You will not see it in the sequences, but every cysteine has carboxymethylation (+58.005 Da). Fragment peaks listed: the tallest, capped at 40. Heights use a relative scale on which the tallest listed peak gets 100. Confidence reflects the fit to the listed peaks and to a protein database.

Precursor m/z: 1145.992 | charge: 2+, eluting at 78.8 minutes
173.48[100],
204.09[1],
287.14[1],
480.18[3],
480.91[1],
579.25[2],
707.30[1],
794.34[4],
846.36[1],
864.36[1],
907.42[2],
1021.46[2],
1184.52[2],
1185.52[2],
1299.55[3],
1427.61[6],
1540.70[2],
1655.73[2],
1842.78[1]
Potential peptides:
1) TGGAYGEDLGADYNLSQVCDGK (prob. 99%)
Modified residues: only the fixed ones | Elemental formula: C95H143N25O39S | Matched intensity: 25% | Cleavages seen: 12 of 21 | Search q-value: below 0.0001
Explained peaks: 480.18 [y4]; 579.25 [y5]; 707.30 [y6]; 794.34 [y7]; 907.42 [y8]; 1021.46 [y9]; 1184.52 [y10]; 1299.55 [y11]; 1427.61 [y13]; 1540.70 [y14]; 1655.73 [y15]; 287.14 [b4]; 864.36 [b9]; 846.36 [b9-H2O]; 1185.52 [y10 13C]

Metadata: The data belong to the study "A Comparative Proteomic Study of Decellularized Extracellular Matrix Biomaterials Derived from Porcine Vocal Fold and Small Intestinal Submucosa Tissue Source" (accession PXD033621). The sample comes from Sus scrofa. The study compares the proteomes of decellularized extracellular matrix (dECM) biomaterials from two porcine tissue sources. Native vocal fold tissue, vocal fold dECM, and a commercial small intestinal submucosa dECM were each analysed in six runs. Protein cleavage by trypsin. Acquired on Orbitrap Fusion.